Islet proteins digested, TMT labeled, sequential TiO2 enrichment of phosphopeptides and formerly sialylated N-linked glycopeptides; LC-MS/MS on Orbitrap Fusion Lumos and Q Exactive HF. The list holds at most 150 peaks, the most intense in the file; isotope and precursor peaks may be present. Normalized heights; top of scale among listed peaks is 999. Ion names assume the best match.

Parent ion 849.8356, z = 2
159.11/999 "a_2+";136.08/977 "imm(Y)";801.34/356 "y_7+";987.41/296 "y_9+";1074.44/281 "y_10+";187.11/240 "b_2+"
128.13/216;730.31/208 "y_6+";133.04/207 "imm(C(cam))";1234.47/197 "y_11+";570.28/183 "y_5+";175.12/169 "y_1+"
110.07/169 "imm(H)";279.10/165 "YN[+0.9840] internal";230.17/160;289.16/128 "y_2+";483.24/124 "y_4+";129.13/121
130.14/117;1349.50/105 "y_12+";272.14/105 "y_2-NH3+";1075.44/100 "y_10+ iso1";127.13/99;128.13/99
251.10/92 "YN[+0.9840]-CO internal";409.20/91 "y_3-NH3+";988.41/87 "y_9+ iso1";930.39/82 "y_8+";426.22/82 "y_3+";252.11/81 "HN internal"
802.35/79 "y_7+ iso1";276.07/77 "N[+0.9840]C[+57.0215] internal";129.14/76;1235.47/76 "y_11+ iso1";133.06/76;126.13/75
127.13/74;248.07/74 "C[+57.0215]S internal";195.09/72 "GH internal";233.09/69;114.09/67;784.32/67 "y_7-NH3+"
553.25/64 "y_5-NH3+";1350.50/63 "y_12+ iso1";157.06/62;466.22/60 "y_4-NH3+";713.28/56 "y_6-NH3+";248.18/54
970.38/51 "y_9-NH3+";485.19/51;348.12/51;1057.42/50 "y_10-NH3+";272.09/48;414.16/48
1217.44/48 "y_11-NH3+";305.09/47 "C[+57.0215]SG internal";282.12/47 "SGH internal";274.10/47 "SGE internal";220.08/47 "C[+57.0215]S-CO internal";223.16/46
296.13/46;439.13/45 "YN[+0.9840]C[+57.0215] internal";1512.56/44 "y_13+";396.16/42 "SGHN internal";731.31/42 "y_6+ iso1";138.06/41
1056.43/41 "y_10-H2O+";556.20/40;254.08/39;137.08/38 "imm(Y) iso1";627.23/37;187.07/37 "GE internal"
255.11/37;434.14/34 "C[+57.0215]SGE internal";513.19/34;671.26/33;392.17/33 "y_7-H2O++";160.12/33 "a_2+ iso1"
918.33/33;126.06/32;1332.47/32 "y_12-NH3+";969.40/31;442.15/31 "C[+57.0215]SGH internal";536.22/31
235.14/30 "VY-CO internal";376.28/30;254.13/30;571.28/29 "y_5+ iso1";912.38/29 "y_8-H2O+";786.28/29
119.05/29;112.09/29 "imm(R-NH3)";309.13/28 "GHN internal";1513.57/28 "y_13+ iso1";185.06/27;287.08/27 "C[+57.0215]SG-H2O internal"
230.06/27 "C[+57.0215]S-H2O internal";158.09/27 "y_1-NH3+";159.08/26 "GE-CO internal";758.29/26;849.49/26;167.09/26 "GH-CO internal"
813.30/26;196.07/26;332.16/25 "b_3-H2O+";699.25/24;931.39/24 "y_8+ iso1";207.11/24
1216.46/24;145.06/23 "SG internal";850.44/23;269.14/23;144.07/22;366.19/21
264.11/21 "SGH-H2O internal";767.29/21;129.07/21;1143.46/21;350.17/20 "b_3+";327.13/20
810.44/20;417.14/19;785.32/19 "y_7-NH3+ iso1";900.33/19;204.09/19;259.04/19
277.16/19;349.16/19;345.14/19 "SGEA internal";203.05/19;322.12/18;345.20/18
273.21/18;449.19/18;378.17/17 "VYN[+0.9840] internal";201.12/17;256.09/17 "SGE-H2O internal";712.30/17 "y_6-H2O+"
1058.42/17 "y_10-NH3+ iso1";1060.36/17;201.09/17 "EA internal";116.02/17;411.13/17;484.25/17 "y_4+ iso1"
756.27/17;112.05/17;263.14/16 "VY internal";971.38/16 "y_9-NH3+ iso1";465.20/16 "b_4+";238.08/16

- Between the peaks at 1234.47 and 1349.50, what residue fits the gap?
  With a residue mass of 115.03, asparagine (N) with deamidation matches the gap of 115.03.

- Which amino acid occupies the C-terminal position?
  Arginine (R)

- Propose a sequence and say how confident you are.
    SVYN[+0.9840]C[+57.0215]SGEAC[+57.0215]SGHNR (confidence 0.99)

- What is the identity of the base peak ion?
  m/z 159.11 = a_2+; the first 2 residues (SV), charge 1+, minus CO.

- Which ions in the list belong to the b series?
  b2, b3 and b4.

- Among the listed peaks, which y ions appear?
  y1, y2, y3, y4, y5, y6, y7, y8, y9, y10, y11, y12 and y13.